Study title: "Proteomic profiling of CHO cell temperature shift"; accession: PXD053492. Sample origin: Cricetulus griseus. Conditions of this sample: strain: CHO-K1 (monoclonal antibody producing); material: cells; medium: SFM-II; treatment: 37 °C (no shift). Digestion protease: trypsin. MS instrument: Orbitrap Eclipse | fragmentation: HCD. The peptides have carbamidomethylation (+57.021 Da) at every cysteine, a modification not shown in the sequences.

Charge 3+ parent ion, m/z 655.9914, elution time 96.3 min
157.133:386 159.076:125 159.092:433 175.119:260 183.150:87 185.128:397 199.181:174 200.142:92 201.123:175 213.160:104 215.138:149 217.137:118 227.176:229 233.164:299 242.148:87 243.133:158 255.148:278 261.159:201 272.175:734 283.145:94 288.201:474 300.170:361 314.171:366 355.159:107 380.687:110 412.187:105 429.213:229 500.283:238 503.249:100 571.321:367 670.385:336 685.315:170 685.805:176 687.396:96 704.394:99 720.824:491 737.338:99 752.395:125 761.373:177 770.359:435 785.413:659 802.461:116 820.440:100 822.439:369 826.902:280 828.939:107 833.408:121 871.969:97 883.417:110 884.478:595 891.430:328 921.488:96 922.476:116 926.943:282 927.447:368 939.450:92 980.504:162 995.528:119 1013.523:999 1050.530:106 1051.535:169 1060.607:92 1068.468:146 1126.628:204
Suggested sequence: IAELVAAEFFDQGDRER [very strong, 99%]
Modified residues: none | Formula: C86H132N24O29 | Precursor mass error: -3.5 ppm | Intensity explained: 26% | Neutral mass: 1964.952 Da
What each peak is: 175.12 [y1]; 380.69 [y6++]; 685.32 [y11++]; 720.82 [y12++]; 770.36 [y13++]; 826.90 [y14++]; 891.43 [y15++]; 926.94 [y16++]; 185.13 [b2]; 314.17 [b3]; 157.13 [a2]; 242.15 [internal-VAA]; 927.45 [y16++ isotope]
Probably mixed in: WLEVDVAPDIR (2+, m/z 656.85): 288.20 [y2]; 300.17 [b2]; 429.21 [b3]; 500.28 [y4]; 571.32 [y5]; 670.39 [y6]; 785.41 [y7]; 884.48 [y8]; 1013.52 [y9]